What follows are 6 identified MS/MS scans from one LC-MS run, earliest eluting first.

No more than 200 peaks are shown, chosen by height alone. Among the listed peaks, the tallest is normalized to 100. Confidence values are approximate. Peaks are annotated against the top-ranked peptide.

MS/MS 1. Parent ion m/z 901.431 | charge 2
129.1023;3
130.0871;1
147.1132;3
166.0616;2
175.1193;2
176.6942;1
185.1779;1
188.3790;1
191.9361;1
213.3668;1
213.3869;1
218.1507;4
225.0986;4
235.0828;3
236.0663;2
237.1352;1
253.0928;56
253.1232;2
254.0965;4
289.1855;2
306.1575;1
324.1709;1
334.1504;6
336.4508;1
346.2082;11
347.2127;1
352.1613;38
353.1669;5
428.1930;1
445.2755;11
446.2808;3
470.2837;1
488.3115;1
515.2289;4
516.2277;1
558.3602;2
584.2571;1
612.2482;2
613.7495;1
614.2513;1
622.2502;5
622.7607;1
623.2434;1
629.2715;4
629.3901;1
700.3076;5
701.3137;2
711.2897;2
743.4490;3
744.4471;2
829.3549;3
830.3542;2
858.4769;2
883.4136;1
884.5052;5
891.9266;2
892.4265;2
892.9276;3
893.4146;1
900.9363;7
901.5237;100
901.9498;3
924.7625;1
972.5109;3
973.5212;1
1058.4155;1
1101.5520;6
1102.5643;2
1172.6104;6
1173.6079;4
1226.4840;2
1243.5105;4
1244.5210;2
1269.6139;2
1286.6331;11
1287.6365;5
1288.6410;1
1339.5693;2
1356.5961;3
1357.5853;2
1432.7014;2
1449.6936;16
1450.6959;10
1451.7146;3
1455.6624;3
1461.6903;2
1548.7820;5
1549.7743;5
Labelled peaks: 147.1132 [y1]; 218.1507 [y2]; 289.1855 [y3]; 346.2082 [y4]; 445.2755 [y5]; 558.3602 [y6]; 629.3901 [y7]; 743.4490 [y8]; 858.4769 [y9]; 972.5109 [y10]; 1101.5520 [y11]; 1172.6104 [y12]; 1286.6331 [y13]; 1449.6936 [y14]; 1548.7820 [y15]; 253.0928 [b2]; 352.1613 [b3]; 515.2289 [b4]; 629.2715 [b5]; 700.3076 [b6]; 829.3549 [b7]; 1058.4155 [b9]; 1243.5105 [b11]; 622.2502 [b11(2+)]; 1356.5961 [b12]; 1455.6624 [b13]; 129.1023 [y1-H2O]; 130.0871 [y1-NH3]; 1269.6139 [y13-NH3]; 235.0828 [b2-H2O]; 334.1504 [b3-H2O]; 612.2482 [b5-NH3]; 1226.4840 [b11-NH3]; 613.7495 [b11-NH3(2+)]; 1339.5693 [b12-NH3]; 225.0986 [a2]; 324.1709 [a3]; 891.9266 [precursor-H2O(2+)]; 900.9363 [precursor(2+)]; 237.1352 [int(HV)]; 254.0965 [b2 iso1]; 347.2127 [y4 iso1]; 353.1669 [b3 iso1]; 446.2808 [y5 iso1]; 516.2277 [b4 iso1]; 614.2513 [b11-NH3(2+) iso1]; 701.3137 [b6 iso1]; 744.4471 [y8 iso1]; 830.3542 [b7 iso1]; 892.4265 [precursor-H2O(2+) iso1]; 892.9276 [precursor-H2O(2+) iso2]; 973.5212 [y10 iso1]; 1102.5643 [y11 iso1]; 1173.6079 [y12 iso1]; 1244.5210 [b11 iso1]; 1287.6365 [y13 iso1]; 1288.6410 [y13 iso2]; 1450.6959 [y14 iso1]; 1549.7743 [y15 iso1]
Call: DHVYNAENDNAIVGAAK picked at isotope +1, 99%

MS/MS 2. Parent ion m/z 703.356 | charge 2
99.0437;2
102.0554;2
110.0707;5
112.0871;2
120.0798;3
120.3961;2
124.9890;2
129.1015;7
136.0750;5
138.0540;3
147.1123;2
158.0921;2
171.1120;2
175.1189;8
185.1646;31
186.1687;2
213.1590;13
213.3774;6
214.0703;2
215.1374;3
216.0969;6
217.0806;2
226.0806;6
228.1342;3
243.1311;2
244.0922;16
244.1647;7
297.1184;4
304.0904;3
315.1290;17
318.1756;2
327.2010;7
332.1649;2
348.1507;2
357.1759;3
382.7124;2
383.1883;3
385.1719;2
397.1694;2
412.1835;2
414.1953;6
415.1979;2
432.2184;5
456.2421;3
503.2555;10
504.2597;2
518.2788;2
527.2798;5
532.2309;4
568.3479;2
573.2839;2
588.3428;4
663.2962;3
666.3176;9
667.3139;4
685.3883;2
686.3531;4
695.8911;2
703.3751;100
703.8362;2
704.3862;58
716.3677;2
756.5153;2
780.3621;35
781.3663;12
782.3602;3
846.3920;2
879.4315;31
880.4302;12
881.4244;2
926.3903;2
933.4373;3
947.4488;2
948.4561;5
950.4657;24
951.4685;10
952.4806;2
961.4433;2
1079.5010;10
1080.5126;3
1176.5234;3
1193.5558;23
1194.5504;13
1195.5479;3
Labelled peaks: 175.1189 [y1]; 318.1756 [y2]; 432.2184 [y3]; 503.2555 [y4]; 666.3176 [y5]; 780.3621 [y6]; 879.4315 [y7]; 950.4657 [y8]; 1079.5010 [y9]; 1193.5558 [y10]; 213.1590 [b2]; 327.2010 [b3]; 456.2421 [b4]; 527.2798 [b5]; 158.0921 [y1-NH3]; 933.4373 [y8-NH3]; 1176.5234 [y10-NH3]; 185.1646 [a2]; 171.1120 [int(AV)]; 216.0969 [int(NE-CO)]; 226.0806 [int(NE-H2O)]; 228.1342 [int(IN)]; 244.0922 [int(NE)]; 297.1184 [int(NEA-H2O)]; 315.1290 [int(NEA)]; 357.1759 [int(INE)]; 414.1953 [int(NEAV)]; 102.0554 [imm E]; 112.0871 [imm R-NH3]; 136.0750 [imm Y]; 186.1687 [a2 iso1]; 415.1979 [int(NEAV) iso1]; 504.2597 [y4 iso1]; 781.3663 [y6 iso1]; 880.4302 [y7 iso1]; 951.4685 [y8 iso1]; 1080.5126 [y9 iso1]; 1194.5504 [y10 iso1]; 1195.5479 [y10 iso2]
Call: VINEAVNYANE(me)R, 90%

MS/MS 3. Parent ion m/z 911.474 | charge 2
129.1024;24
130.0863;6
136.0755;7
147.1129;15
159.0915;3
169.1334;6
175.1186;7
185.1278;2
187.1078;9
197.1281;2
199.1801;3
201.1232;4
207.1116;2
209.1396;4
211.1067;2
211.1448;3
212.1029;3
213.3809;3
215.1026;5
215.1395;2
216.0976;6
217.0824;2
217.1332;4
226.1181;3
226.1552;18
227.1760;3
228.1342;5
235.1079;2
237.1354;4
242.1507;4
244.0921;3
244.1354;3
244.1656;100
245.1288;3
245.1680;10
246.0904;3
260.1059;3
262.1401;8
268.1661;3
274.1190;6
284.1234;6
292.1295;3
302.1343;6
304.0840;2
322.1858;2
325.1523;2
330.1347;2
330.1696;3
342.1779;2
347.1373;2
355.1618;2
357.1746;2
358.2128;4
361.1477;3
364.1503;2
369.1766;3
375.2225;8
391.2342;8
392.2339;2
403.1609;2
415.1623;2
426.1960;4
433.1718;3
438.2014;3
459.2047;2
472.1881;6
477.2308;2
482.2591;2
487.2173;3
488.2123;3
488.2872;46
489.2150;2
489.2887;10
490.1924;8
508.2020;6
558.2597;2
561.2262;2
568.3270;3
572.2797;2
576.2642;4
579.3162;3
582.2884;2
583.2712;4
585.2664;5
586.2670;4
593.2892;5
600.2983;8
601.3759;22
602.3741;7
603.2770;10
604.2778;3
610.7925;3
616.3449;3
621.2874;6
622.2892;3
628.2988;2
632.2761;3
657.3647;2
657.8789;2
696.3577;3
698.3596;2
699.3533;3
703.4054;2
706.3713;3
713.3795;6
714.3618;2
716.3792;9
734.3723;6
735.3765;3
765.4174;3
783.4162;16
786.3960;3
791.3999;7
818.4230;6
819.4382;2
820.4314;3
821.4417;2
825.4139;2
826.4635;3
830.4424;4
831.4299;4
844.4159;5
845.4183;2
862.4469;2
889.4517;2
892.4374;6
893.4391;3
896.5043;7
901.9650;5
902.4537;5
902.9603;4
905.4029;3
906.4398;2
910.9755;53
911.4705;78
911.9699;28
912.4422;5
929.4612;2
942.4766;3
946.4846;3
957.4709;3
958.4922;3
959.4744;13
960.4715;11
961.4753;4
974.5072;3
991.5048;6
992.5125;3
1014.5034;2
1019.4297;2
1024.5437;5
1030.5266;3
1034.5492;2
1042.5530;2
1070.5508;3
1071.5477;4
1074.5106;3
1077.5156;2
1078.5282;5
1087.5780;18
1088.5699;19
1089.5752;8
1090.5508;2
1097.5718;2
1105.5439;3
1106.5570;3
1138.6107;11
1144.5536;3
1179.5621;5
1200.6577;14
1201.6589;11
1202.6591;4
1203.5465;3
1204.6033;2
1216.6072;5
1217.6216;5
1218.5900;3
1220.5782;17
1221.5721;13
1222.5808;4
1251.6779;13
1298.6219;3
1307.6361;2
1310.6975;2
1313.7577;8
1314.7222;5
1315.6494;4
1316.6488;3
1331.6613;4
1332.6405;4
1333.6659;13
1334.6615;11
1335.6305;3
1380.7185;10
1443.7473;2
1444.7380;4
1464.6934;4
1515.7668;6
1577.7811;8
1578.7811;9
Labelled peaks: 147.1129 [y1]; 244.1656 [y2]; 391.2342 [y3]; 488.2872 [y4]; 601.3759 [y5]; 830.4424 [y7]; 959.4744 [y8]; 1087.5780 [y9]; 1200.6577 [y10]; 1313.7577 [y11]; 765.4174 [y13(2+)]; 292.1295 [b3]; 508.2020 [b5]; 621.2874 [b6]; 734.3723 [b7]; 991.5048 [b9]; 1105.5439 [b10]; 1220.5782 [b11]; 610.7925 [b11(2+)]; 1333.6659 [b12]; 1577.7811 [b14]; 129.1024 [y1-H2O]; 130.0863 [y1-NH3]; 226.1552 [y2-H2O]; 1070.5508 [y9-NH3]; 713.3795 [y12-NH3(2+)]; 274.1190 [b3-H2O]; 361.1477 [b4-H2O]; 490.1924 [b5-H2O]; 603.2770 [b6-H2O]; 1203.5465 [b11-NH3]; 1315.6494 [b12-H2O]; 593.2892 [a6]; 901.9650 [precursor-H2O(2+)]; 902.4537 [precursor-NH3(2+)]; 910.9755 [precursor(2+)]; 199.1801 [int(LL-CO)]; 207.1116 [int(SF-CO)]; 211.1448 [int(IP)]; 216.0976 [int(EN-CO)]; 217.0824 [int(SE)]; 217.1332 [int(PF-CO)]; 227.1760 [int(LL)]; 235.1079 [int(SF)]; 244.0921 [int(EN)]; 245.1288 [int(PF)]; 358.2128 [int(IPF)]; 364.1503 [int(FSE)]; 477.2308 [int(FSEL)]; 487.2173 [int(KEND)]; 245.1680 [y2 iso1]; 392.2339 [y3 iso1]; 489.2887 [y4 iso1]; 602.3741 [y5 iso1]; 604.2778 [b6-H2O iso1]; 622.2892 [b6 iso1]; 735.3765 [b7 iso1]; 902.9603 [precursor-NH3(2+) iso1]; 911.4705 [precursor(2+) iso1]; 911.9699 [precursor(2+) iso2]; 960.4715 [y8 iso1]; 961.4753 [y8 iso2]; 992.5125 [b9 iso1]; 1071.5477 [y9-NH3 iso1]; 1106.5570 [b10 iso1]; 1201.6589 [y10 iso1]; 1202.6591 [y10 iso2]; 1221.5721 [b11 iso1]; 1222.5808 [b11 iso2]; 1316.6488 [b12-H2O iso1]; 1334.6615 [b12 iso1]; 1578.7811 [b14 iso1]
Call: GSFSELLKENDIPFPK picked at isotope +1, 99%

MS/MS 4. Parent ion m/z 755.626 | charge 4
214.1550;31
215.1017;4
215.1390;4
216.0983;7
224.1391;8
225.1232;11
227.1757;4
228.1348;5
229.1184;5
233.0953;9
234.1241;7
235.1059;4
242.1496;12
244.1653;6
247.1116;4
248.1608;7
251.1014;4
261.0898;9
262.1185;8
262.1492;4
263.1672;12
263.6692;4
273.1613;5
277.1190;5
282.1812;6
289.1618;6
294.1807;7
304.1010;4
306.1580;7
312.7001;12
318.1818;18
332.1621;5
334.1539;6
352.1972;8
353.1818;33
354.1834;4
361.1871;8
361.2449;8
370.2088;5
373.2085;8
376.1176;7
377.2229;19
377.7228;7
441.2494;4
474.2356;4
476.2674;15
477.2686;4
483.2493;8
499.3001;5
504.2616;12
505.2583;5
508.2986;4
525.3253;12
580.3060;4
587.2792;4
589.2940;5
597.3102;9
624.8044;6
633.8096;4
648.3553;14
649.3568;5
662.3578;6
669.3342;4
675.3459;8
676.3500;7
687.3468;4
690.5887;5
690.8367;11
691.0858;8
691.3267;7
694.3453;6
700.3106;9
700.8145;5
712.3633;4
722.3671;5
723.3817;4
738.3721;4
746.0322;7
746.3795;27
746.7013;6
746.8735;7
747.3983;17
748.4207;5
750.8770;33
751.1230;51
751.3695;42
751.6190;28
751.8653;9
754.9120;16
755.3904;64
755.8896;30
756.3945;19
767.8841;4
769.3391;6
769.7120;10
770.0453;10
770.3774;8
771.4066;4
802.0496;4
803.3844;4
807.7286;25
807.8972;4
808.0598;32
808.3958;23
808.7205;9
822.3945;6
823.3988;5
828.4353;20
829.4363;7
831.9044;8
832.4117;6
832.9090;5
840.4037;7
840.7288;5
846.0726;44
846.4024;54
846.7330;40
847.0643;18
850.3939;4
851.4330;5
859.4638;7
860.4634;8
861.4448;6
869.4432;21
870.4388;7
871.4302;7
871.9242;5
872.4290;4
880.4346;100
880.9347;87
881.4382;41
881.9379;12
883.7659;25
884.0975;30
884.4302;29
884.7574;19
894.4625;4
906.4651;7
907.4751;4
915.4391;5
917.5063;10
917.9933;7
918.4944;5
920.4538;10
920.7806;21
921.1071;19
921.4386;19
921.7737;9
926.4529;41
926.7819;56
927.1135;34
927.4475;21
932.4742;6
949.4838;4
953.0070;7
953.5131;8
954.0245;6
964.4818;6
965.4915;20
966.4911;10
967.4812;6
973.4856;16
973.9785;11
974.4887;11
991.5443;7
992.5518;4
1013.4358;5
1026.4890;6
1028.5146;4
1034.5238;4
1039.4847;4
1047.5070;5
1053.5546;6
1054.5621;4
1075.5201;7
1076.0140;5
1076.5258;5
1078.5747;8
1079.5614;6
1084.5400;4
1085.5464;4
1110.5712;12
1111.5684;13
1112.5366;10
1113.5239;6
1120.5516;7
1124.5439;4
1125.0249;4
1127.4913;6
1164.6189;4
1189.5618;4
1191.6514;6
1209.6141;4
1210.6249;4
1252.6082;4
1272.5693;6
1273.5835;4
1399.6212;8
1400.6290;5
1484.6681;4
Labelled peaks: 525.3253 [y4]; 263.1672 [y4(2+)]; 312.7001 [y5(2+)]; 377.2229 [y6(2+)]; 694.3453 [y12(2+)]; 767.8841 [y13(2+)]; 597.3102 [y15(3+)]; 669.3342 [y17(3+)]; 746.0322 [y19(3+)]; 769.7120 [y20(3+)]; 807.7286 [y21(3+)]; 846.0726 [y22(3+)]; 883.7659 [y23(3+)]; 926.4529 [y24(3+)]; 242.1496 [b2]; 370.2088 [b3]; 712.3633 [b6]; 1047.5070 [b18(2+)]; 508.2986 [y4-NH3]; 851.4330 [y7-NH3]; 224.1391 [b2-H2O]; 225.1232 [b2-NH3]; 352.1972 [b3-H2O]; 353.1818 [b3-NH3]; 580.3060 [b5-H2O]; 807.8972 [b14-NH3(2+)]; 1125.0249 [b20-NH3(2+)]; 214.1550 [a2]; 750.8770 [precursor-H2O(4+)]; 751.1230 [precursor-NH3(4+)]; 294.1807 [int(VPP)]; 332.1621 [int(SML)]; 263.6692 [y4(2+) iso1]; 354.1834 [b3-NH3 iso1]; 377.7228 [y6(2+) iso1]; 751.3695 [precursor-NH3(4+) iso1]; 751.6190 [precursor-NH3(4+) iso2]; 751.8653 [precursor-NH3(4+) iso3]; 770.0453 [y20(3+) iso1]; 770.3774 [y20(3+) iso2]; 808.0598 [y21(3+) iso1]; 808.3958 [y21(3+) iso2]; 846.4024 [y22(3+) iso1]; 846.7330 [y22(3+) iso2]; 847.0643 [y22(3+) iso3]; 884.0975 [y23(3+) iso1]; 884.4302 [y23(3+) iso2]; 884.7574 [y23(3+) iso3]; 926.7819 [y24(3+) iso1]; 927.1135 [y24(3+) iso2]; 927.4475 [y24(3+) iso3]
Call: QIQIDNATETDRVFSMLMGDEVPPRR picked at isotope +1, 85%

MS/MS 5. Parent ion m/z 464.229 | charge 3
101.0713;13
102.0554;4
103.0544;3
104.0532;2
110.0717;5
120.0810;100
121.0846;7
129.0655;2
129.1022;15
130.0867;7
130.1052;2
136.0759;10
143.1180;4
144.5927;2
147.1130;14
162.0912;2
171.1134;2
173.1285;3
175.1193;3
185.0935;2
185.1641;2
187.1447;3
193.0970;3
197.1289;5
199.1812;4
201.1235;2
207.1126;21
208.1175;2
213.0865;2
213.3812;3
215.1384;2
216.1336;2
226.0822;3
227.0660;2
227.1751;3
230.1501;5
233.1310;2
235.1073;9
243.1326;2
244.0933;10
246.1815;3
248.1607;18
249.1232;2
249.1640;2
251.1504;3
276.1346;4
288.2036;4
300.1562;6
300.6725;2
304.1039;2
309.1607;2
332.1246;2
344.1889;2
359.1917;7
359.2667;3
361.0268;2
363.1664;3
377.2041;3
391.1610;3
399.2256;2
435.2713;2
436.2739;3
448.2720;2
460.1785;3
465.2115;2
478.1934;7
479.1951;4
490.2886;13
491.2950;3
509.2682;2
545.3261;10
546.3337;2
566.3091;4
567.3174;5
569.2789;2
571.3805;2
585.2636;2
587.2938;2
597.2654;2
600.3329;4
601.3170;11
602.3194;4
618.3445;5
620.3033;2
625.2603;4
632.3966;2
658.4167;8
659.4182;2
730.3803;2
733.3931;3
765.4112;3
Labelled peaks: 147.1130 [y1]; 248.1607 [y2]; 377.2041 [y3]; 490.2886 [y4]; 618.3445 [y5]; 765.4112 [y6]; 235.1073 [b2]; 363.1664 [b3]; 478.1934 [b4]; 625.2603 [b5]; 129.1022 [y1-H2O]; 130.0867 [y1-NH3]; 230.1501 [y2-H2O]; 359.1917 [y3-H2O]; 600.3329 [y5-H2O]; 601.3170 [y5-NH3]; 300.6725 [y5-H2O(2+)]; 569.2789 [y9-H2O(2+)]; 460.1785 [b4-H2O]; 207.1126 [a2]; 597.2654 [a5]; 215.1384 [int(LE-CO)]; 243.1326 [int(LE)]; 244.0933 [int(QD)]; 276.1346 [int(FQ)]; 391.1610 [int(FQD)]; 101.0713 [imm Q]; 102.0554 [imm E]; 120.0810 [imm F]; 121.0846 [imm F iso1]; 130.1052 [y1-H2O iso1]; 208.1175 [a2 iso1]; 249.1640 [y2 iso1]; 491.2950 [y4 iso1]; 602.3194 [y5-NH3 iso1]
Call: SFQDFFQLETK picked at isotope +1, 99%

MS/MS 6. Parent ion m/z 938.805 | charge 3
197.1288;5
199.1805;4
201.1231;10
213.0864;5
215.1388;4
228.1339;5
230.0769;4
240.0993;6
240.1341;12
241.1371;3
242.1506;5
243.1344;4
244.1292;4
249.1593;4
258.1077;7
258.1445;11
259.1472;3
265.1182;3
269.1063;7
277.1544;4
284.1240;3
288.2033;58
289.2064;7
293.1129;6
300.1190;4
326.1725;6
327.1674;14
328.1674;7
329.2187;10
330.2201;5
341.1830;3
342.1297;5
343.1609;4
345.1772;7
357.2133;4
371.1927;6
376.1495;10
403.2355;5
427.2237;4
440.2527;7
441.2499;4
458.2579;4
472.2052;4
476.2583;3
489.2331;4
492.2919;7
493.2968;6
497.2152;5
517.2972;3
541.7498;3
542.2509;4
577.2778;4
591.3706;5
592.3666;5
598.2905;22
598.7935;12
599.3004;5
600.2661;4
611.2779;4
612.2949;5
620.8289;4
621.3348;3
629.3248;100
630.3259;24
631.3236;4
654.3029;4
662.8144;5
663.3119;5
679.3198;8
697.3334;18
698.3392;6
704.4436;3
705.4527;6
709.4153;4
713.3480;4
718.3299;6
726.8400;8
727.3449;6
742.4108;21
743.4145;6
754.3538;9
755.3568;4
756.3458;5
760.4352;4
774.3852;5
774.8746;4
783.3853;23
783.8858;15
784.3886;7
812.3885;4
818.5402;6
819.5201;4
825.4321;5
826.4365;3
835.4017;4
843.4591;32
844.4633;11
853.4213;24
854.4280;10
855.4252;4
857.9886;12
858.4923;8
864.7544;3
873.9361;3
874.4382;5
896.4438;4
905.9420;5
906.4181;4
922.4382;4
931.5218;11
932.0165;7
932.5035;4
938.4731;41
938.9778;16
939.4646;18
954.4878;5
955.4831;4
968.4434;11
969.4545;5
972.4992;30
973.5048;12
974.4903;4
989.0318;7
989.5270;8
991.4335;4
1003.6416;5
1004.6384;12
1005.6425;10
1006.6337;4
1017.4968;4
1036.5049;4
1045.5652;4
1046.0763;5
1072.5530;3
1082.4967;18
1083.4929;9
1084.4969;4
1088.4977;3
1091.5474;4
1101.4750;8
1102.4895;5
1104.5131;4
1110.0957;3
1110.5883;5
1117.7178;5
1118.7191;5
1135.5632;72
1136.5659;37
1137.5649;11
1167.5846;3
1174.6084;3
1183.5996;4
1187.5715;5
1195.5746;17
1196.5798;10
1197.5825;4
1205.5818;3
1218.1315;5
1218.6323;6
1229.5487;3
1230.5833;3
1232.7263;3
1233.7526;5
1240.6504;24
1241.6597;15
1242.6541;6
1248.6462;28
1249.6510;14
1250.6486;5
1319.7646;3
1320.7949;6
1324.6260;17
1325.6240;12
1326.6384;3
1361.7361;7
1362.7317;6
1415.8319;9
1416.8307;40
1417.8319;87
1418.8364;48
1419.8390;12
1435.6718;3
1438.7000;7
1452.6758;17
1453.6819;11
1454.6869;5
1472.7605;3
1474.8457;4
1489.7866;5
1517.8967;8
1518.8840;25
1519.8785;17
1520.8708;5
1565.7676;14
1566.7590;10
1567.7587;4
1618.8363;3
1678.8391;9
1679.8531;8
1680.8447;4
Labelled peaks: 288.2033 [y2]; 403.2355 [y3]; 629.3248 [y5]; 742.4108 [y6]; 843.4591 [y7]; 972.4992 [y8]; 1135.5632 [y9]; 1248.6462 [y10]; 1361.7361 [y11]; 1489.7866 [y12]; 1618.8363 [y13]; 269.1063 [b2]; 497.2152 [b4]; 697.3334 [b6]; 754.3538 [b7]; 853.4213 [b8]; 968.4434 [b9]; 1082.4967 [b10]; 541.7498 [b10(2+)]; 1195.5746 [b11]; 598.2905 [b11(2+)]; 1324.6260 [b12]; 662.8144 [b12(2+)]; 1452.6758 [b13]; 726.8400 [b13(2+)]; 1565.7676 [b14]; 783.3853 [b14(2+)]; 1678.8391 [b15]; 1036.5049 [b18(2+)]; 612.2949 [y5-NH3]; 954.4878 [y8-H2O]; 1472.7605 [y12-NH3]; 679.3198 [b6-H2O]; 835.4017 [b8-H2O]; 654.3029 [b12-NH3(2+)]; 718.3299 [b13-NH3(2+)]; 774.3852 [b14-H2O(2+)]; 774.8746 [b14-NH3(2+)]; 825.4321 [a8]; 1167.5846 [a11]; 938.4731 [precursor(3+)]; 197.1288 [int(TI-H2O)]; 201.1231 [int(TV)]; 215.1388 [int(TI)]; 228.1339 [int(NL)]; 230.0769 [int(DN)]; 240.0993 [int(EQ-H2O)]; 240.1341 [int(TVG-H2O)]; 242.1506 [int(QL)]; 243.1344 [int(LE)]; 249.1593 [int(IY-CO)]; 258.1077 [int(EQ)]; 258.1445 [int(TVG)]; 265.1182 [int(YE-CO)]; 277.1544 [int(IY)]; 293.1129 [int(YE)]; 342.1297 [int(PED)]; 343.1609 [int(DNL)]; 357.2133 [int(TVGV)]; 371.1927 [int(LEQ)]; 472.2052 [int(DNLE)]; 241.1371 [int(TVG-H2O) iso1]; 259.1472 [int(TVG) iso1]; 289.2064 [y2 iso1]; 542.2509 [b10(2+) iso1]; 598.7935 [b11(2+) iso1]; 599.3004 [b11(2+) iso2]; 630.3259 [y5 iso1]; 631.3236 [y5 iso2]; 663.3119 [b12(2+) iso1]; 698.3392 [b6 iso1]; 727.3449 [b13(2+) iso1]; 743.4145 [y6 iso1]; 755.3568 [b7 iso1]; 783.8858 [b14(2+) iso1]; 784.3886 [b14(2+) iso2]; 826.4365 [a8 iso1]; 844.4633 [y7 iso1]; 854.4280 [b8 iso1]; 855.4252 [b8 iso2]; 955.4831 [y8-H2O iso1]; 969.4545 [b9 iso1]; 973.5048 [y8 iso1]; 1083.4929 [b10 iso1]; 1084.4969 [b10 iso2]; 1136.5659 [y9 iso1]; 1137.5649 [y9 iso2]; 1196.5798 [b11 iso1]; 1197.5825 [b11 iso2]; 1249.6510 [y10 iso1]; 1250.6486 [y10 iso2]; 1325.6240 [b12 iso1]; 1326.6384 [b12 iso2]; 1362.7317 [y11 iso1]; 1453.6819 [b13 iso1]; 1454.6869 [b13 iso2]; 1566.7590 [b14 iso1]; 1567.7587 [b14 iso2]; 1679.8531 [b15 iso1]; 1680.8447 [b15 iso2]
Call: HMLDTVGVDNLEQLIYETIPEDIR picked at isotope +1, 99%

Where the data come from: Species: Maribacter sp. MAR_2009_72. Cells pelleted, bead-beating lysis, short SDS-PAGE run, in-gel trypsin digestion, C18 desalting; EASY-nLC 1200 with self-packed C18 column, 85 min gradient, Q Exactive HF data-dependent top 15 acquisition, label-free quantification. The protease here was trypsin. Run on Q Exactive HF, fragmented with HCD.